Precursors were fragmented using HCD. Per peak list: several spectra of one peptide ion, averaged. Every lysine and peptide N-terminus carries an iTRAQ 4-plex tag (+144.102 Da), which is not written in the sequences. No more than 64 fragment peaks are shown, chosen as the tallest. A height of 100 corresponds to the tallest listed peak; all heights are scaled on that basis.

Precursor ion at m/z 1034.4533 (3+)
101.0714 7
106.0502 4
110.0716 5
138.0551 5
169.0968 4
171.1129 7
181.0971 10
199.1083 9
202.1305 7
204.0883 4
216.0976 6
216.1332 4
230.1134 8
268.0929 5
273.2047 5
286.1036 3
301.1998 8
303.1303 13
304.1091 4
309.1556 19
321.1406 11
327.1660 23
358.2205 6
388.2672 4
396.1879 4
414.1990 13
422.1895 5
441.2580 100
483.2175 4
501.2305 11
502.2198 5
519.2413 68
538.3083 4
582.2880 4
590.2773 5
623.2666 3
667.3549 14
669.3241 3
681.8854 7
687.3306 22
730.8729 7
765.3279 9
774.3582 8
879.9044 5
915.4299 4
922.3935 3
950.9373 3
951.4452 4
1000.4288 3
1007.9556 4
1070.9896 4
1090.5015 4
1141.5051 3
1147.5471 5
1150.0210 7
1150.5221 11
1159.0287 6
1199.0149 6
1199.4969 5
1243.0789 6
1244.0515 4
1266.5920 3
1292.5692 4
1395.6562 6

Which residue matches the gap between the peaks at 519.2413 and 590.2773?
That is a gap of 71.0360, so it matches alanine (A) (residue mass 71.0371).

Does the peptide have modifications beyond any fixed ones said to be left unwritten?
Yes, the peptide is modified: phosphorylation on T4.

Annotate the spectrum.
imm Q (101.0714), y1 (106.0502), imm H (110.0716), internal PA (169.0968), internal PT-CO (171.1129), internal PT-H2O (181.0971), internal PT (199.1083), b1 (202.1305), internal TN (216.0976), internal TQ (230.1134), a2 (273.2047), b2 (301.1998), y3-H2O (303.1303), internal PTQ-H2O (309.1556), y3 (321.1406), internal PTQ (327.1660), b3 (358.2205), internal PTQS (414.1990), y4 (422.1895), b4-H3PO4 (441.2580), y5-H2O (501.2305), y5 (519.2413), b5-H3PO4 (538.3083), internal PAPTQS (582.2880), y6 (590.2773), b6-H3PO4 (667.3549), y7-H2O (669.3241), y7 (687.3306), b6 (765.3279), y8 (774.3582), b16-H3PO4++ (879.9044), b18-H3PO4++ (950.9373), b18-H3PO4++ iso1 (951.4452), b19-H3PO4++ (1007.9556), b23-H3PO4++ (1159.0287), b23-H2O++ (1199.0149), b23-NH3++ (1199.4969), b25-H3PO4++ (1243.0789), b13-H3PO4 (1395.6562)

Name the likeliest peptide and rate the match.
{"GVGT[Phospho]PEPTNSAEEPEHAANGSASPAPTQSS": "very high, 99%"}

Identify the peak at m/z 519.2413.
m/z: 519.2413 | Ion: y5 | Description: the last 5 residues (PTQSS), charge 1+

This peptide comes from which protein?
Receptor-type tyrosine-protein phosphatase C (Ptprc, P06800), residues 1264 to 1293.

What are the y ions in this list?
y1, y3, y4, y5, y6, y7 and y8.